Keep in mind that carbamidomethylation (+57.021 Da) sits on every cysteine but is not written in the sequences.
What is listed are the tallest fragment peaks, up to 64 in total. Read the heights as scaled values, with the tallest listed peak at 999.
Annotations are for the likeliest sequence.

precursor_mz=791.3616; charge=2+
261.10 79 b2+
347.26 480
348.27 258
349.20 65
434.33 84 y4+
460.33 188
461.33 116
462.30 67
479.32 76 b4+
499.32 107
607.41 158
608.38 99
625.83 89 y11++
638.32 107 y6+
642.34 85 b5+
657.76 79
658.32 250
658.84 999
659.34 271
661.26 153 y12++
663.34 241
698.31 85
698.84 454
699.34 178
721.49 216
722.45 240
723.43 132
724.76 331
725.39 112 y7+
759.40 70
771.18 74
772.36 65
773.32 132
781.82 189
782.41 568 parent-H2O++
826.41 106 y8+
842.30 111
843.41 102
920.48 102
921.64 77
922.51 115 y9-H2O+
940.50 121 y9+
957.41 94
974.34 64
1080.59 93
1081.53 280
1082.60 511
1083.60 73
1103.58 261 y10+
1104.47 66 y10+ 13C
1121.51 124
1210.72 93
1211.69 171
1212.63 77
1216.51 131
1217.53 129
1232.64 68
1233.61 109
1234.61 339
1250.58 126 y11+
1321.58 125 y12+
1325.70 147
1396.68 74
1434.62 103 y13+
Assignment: FLAM[+15.9949]YNTSGFTDAK (99%)
Monoisotopic mass: 1580.7181 Da; Precursor error: -6.0 ppm; Cleavages seen: 9 of 13; Source protein: Enoyl reductase (ER) domain-containing protein (AB1Y20_017177, A0AB34ICU7); Protein positions: 327-340; Protein's organism: Prymnesium parvum; Neutral mass: 1580.709 Da; Stretches of unproven order: G9-F10, T11-K14

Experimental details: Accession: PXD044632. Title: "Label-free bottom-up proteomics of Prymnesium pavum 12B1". Source organism: Prymnesium parvum. The sample was digested using trypsin. MS/MS on Orbitrap Fusion, fragmentation by CID. Low-resolution MS/MS; allow 0.5 m/z on fragment masses.